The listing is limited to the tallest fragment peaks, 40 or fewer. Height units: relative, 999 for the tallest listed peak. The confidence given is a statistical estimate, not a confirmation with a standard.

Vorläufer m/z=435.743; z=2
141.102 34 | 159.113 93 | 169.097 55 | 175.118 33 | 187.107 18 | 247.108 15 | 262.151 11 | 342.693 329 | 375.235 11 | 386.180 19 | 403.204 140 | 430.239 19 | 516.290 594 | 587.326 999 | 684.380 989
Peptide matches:
* SVPAINNR, confident
Mods: none
Elemental formula: C36H63N13O12
Calculated mass: 869.4719 Da
Cleavages seen: 5 of 7
Protein match: Prolargin (PRELP, P51888)
Protein's organism: Homo sapiens
Measured neutral mass: 869.471 Da
Specificity: one end was not made by the enzyme
Annotated peaks: 587.33 is y5 | 684.38 is y6 | 516.29 is y4 | 342.69 is y6(2+) | 403.20 is y3 | 159.11 is a2 | 169.10 is b2-H2O | 175.12 is y1 | 386.18 is y3-NH3 | 187.11 is b2

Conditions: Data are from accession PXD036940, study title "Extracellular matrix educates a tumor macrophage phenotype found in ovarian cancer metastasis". Organism: Homo sapiens. Digestion was done with trypsin. Acquired on Q Exactive.